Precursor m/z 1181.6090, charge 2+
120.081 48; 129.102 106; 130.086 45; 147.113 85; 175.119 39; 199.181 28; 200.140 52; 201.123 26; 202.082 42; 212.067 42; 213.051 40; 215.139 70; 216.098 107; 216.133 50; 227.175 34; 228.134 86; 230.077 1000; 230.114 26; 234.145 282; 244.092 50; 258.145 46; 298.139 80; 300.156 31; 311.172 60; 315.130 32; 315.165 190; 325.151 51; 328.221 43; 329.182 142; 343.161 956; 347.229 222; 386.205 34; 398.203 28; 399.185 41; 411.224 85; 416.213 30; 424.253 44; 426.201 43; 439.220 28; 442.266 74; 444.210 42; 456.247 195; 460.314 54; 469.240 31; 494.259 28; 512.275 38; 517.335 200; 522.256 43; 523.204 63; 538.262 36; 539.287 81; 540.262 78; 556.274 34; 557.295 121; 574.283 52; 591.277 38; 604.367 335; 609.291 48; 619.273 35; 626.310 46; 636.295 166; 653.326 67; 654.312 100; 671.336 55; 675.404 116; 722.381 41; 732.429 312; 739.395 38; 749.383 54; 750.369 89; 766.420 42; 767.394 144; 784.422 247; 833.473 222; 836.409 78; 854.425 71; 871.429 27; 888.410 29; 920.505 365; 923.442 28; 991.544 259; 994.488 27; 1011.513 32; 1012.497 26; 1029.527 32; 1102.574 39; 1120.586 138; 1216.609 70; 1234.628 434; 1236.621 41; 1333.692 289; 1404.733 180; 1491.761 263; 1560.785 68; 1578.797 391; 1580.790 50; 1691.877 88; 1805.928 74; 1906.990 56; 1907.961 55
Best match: DNLLTNLSSAVNEASTGASGLLSK (0.99)
PTMs: none | Mass error: +0.5 ppm | Cleavages seen: 22 of 23 | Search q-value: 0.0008
Assigned peaks: b2 230.08; b3 343.16; y13 1234.63; y17 1578.80; y10 920.51; y6 604.37; y8 732.43; y14 1333.69; y2 234.15; y16 1491.76; y11 991.54; b7 784.42; y3 347.23; y9 833.47; y5 517.34; b4 456.25; a3 315.17; y15 1404.73; b7-NH3 767.39; LTN internal 329.18; y12 1120.59; b5 557.30; y7 675.40; TN internal 216.10; y1-H2O 129.10; b6-NH3 654.31; y18 1691.88; NL internal 228.13; y1 147.11; b5-H2O 539.29; b5-NH3 540.26; y19 1805.93; NLLT internal 442.27; b8-NH3 854.43; y13-H2O 1216.61; LT internal 215.14; y17-H2O 1560.79; b6-H2O 653.33; LTN-H2O internal 311.17; b6 671.34; y4 460.31; NL-CO internal 200.14; b3-H2O 325.15; y2-H2O 216.13; NE internal 244.09; SAV internal 258.15; y1-NH3 130.09; LLT internal 328.22; a2 202.08; b2-H2O 212.07; b2-NH3 213.05; y12-H2O 1102.57; LL internal 227.18; b10-H2O 1011.51; NEA internal 315.13; b10 1029.53; TNLS internal 416.21; b4-NH3 439.22; LL-CO internal 199.18; b10-NH3 1012.50; LS internal 201.12; TGA internal 230.11

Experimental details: Species listed for the study: Spodoptera frugiperda and Trichoplusia ni. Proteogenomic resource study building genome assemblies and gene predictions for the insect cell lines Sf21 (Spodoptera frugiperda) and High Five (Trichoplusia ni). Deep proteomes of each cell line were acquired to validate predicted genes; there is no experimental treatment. Sample conditions: strain: Sf21; material: cells; extract: tryptic peptides, high pH reversed-phase prefractionated; method: MaxQuant Andromeda peak list, HCD FTMS. Peptides were produced with trypsin as the protease. The software merged each recognised isotope cluster into one peak at charge 1.